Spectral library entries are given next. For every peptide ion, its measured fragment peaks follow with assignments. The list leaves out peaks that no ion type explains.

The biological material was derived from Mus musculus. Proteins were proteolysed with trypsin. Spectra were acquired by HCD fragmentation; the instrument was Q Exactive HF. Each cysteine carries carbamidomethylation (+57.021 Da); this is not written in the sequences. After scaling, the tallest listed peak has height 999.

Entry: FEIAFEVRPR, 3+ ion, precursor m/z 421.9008
{175.119, 309} <y1+>,
{249.124, 502} <a2+>,
{264.175, 224} <y4++>,
{272.172, 117} <y2+>,
{277.119, 287} <b2+>,
{402.230, 159} <y6++>,
{437.749, 541} <y7++>,
{485.288, 102} <y8-H2O++>,
{494.291, 999} <y8++>,
{510.316, 88} <y4-NH3+>,
{549.807, 168} <y9-H2O++>,
{558.813, 360} <y9++>,
{639.358, 142} <y5-NH3+>,
{786.428, 115} <y6-NH3+>,
{857.463, 121} <y7-NH3+>,
{874.489, 104} <y7+>
Certainty: 0.99

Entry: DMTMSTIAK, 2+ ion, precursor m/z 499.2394
{147.113, 267} <y1+>,
{200.140, 57} <y2-H2O+>,
{218.150, 188} <y2+>,
{219.080, 999} <a2+>,
{229.065, 55} <b2-H2O+>,
{247.075, 225} <b2+>,
{320.127, 45} <a3+>,
{330.113, 111} <b3-H2O+>,
{331.235, 66} <y3+>,
{348.121, 58} <b3+>,
{367.200, 49} <y7-H2O++>,
{421.176, 60} <int(TMST)>,
{432.284, 71} <y4+>,
{519.313, 320} <y5+>,
{650.353, 289} <y6+>,
{751.402, 625} <y7+>
Certainty: 0.99